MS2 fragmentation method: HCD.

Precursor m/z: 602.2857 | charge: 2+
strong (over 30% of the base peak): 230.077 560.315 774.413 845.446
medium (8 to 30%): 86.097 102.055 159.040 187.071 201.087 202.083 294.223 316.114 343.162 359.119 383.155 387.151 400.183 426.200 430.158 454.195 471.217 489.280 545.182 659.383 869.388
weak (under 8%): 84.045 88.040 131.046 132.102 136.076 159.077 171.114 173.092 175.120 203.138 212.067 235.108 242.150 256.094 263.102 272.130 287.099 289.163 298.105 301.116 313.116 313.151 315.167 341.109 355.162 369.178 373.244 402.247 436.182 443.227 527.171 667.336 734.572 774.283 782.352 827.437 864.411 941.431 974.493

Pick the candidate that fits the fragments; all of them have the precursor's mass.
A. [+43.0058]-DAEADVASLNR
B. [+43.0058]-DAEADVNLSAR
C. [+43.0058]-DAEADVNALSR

Select A ([+43.0058]-DAEADVASLNR). The b and y ion matches total 14 for A, 11 for B and 11 for C.

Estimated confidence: near certain
Assigned peaks: 84.045 immonium E-H2O; 86.097 immonium L/I; 88.040 immonium D; 102.055 immonium E; 131.046 a1; 159.040 b1; 159.077 AS internal; 171.114 VA internal; 173.092 AE-CO internal; 175.120 y1; 187.071 AD internal; 201.087 AE internal; 202.083 a2; 212.067 b2-H2O; 230.077 b2; 289.163 y2; 298.105 EAD-H2O internal; 315.167 SLN internal; 316.114 EAD internal; 341.109 b3-H2O; 359.119 b3; 387.151 AEAD internal; 402.247 y3; 430.158 b4; 489.280 y4; 527.171 b5-H2O; 545.182 b5; 560.315 y5; 659.383 y6; 774.413 y7; 827.437 y8-H2O; 845.446 y8; 974.493 y9